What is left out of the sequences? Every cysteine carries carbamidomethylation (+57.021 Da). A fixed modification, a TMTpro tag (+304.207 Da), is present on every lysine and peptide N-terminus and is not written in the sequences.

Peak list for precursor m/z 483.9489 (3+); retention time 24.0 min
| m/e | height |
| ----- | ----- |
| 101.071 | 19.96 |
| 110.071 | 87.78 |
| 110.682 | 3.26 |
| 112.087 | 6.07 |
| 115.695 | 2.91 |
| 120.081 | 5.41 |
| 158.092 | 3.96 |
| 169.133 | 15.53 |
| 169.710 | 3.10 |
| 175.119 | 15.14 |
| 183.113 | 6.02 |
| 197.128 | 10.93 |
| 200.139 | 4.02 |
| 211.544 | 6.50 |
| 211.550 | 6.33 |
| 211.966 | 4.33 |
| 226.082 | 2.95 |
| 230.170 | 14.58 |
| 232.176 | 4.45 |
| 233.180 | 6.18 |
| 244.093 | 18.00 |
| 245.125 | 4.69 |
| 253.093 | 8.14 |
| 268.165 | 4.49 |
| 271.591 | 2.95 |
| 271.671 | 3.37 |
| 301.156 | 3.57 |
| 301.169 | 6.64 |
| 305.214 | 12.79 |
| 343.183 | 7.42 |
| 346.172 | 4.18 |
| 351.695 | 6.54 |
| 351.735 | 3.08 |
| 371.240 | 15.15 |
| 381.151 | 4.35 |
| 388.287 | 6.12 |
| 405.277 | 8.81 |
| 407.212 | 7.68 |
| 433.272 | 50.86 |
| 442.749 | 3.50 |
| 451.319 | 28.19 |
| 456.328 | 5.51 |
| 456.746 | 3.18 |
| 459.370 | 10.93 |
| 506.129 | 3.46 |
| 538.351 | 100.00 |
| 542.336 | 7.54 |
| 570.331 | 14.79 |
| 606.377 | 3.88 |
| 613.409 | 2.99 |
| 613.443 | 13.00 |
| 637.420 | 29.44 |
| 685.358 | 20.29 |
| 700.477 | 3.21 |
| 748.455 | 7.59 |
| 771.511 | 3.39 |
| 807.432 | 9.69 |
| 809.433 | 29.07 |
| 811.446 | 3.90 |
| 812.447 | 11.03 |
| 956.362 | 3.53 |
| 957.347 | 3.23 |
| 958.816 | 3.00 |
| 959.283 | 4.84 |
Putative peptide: QHDQVSK (prob. 99%)
Precursor error: +1.1 ppm
Intensity explained: 59%
Backbone bonds with an ion: 6 of 6
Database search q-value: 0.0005
From protein: Ankycorbin (RAI14, Q9P0K7)
Protein's organism: Homo sapiens
Neutral mass: 1448.825 Da
Residues whose order the peaks leave open: none
Labelled peaks: 538.351 is y_2+, 110.071 is imm H, 433.272 is b_1+, 637.420 is y_3+, 451.319 is y_1+, 685.358 is b_3+, 101.071 is imm Q, 244.093 is internal DQ, 570.331 is b_2+, 305.214 is cleaved tag, 405.277 is a_1+, 253.093 is internal HD, 407.212 is b_4++, 748.455 is y_4-NH3+, 542.336 is a_2+, 343.183 is b_3++, 381.151 is internal HDQ, 456.746 is b_5++

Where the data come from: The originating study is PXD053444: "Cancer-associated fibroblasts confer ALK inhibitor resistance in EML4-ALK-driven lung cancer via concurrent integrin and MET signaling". The sample was sourced from Homo sapiens. The sample: run type: fraction series; extract: whole proteome (no phospho-enrichment); tmt channels: vehicle (DMSO) or ALK inhibitor (AL1), monoculture or coculture with fibroblasts, 4 replicates each; fraction: 11. Protein cleavage by trypsin. Peptides were fragmented with HCD and the spectra were recorded on Q Exactive.